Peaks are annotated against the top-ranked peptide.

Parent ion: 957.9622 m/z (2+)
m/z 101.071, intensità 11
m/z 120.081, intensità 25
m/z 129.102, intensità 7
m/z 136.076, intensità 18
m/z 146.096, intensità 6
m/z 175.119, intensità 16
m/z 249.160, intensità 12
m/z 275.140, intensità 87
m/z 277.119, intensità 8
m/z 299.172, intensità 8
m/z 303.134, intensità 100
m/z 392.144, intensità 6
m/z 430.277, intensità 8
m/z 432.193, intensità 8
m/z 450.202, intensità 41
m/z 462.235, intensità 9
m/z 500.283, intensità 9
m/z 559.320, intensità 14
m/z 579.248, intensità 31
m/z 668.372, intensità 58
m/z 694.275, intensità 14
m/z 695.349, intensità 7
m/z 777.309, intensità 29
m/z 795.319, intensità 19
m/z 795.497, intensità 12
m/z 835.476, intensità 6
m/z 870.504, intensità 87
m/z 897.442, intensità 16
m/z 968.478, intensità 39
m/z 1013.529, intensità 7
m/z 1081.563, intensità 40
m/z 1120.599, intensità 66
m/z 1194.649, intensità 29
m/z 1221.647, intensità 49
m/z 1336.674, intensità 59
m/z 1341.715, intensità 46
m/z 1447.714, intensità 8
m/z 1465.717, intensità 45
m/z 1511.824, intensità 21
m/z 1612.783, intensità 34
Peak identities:
m/z 175.119: y1
m/z 430.277: y4
m/z 559.320: y5
m/z 870.504: y8
m/z 1120.599: y10
m/z 1221.647: y11
m/z 1336.674: y12
m/z 1465.717: y13
m/z 1612.783: y14
m/z 303.134: b2
m/z 450.202: b3
m/z 579.248: b4
m/z 694.275: b5
m/z 795.319: b6
m/z 1447.714: y13-H2O
m/z 432.193: b3-H2O
m/z 777.309: b6-H2O
m/z 275.140: a2
m/z 277.119: int. FE
m/z 392.144: int. FED
m/z 120.081: Imm-F
m/z 136.076: Imm-Y
Peptide matches: {"[Delta:H(2)C(2)]-EFFEDTYSPTIEAALR": 0.90}
Precursor mass error: +2.7 ppm
Cleavages seen: 9 of 15
Precursor neutral mass: 1913.910 Da
Order not shown by the fragments: E1-F2, Y7-S8, P9-I11, A13-L15

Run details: The sample was sourced from Nicotiana benthamiana. Digestion protease: trypsin. Multiply charged fragments may be listed at their singly charged m/z, since the data were charge-deconvoluted.